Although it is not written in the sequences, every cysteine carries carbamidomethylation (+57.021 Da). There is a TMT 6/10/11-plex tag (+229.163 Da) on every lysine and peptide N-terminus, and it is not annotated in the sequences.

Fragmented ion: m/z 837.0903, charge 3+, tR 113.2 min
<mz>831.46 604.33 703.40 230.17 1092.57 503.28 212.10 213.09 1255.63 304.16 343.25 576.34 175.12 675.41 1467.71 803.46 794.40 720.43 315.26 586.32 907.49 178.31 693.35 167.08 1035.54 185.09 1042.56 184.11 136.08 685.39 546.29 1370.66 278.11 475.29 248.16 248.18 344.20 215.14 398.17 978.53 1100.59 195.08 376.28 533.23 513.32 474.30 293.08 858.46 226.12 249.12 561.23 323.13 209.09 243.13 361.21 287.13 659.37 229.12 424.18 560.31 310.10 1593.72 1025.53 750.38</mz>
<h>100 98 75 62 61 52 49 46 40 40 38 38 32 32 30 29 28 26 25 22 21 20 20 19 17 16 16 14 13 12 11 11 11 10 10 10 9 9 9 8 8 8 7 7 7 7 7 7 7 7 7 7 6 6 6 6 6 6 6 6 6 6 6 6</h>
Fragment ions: y1 +R (175.12), y2 +E (304.16), y4 +LE (546.29), y5 +F (693.35), y6 +T (794.40), y7 +I (907.49), y8 +A (978.53), y9 +G (1035.54), y10 +G (1092.57), y11 +Y (1255.63), y12 +D (1370.66), y13 +P (1467.71), b1 +I (343.25), b2 +C (503.28), b3 +T (604.33), b4 +V (703.40), b5 +Q (831.46), b7 +PN (1042.56), y2-NH3 (287.13), b3-H2O (586.32), b4-H2O (685.39), b7-NH3 (1025.53), a1 (315.26), a2 (475.29), a3 (576.34), a4 (675.41), a5 (803.46), int PN-CO (184.11), int PD-CO (185.09), int PN (212.10), int PD (213.09), int IT (215.14), int QP (226.12), int LE (243.13), int TF (249.12), int YGG (278.11), int PNPD (424.18), int PDYGGA (561.23), Y immonium (136.08), cleaved tag (230.17)
Candidate: ICTVQPNPDYGGAITFLEER
Estimated confidence: very strong, 99%
Other contenders: n/a
Mods: only the fixed ones | Elemental formula: C108[13C]4H174N27[15N]O35S | Mass error: -1.2 ppm | Share of listed intensity explained: 84% | Bond coverage: 17 of 19 | Protein's organism: Mus musculus | Precursor neutral mass: 2508.249 Da | Stretches of unproven order: P6-N7, L17-E18

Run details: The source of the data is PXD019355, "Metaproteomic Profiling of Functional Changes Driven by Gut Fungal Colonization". Sample species: Mus musculus. Sample conditions: material: jejunal tissue. Digestion enzyme: trypsin. Data were collected with HCD fragmentation on Orbitrap Fusion Lumos.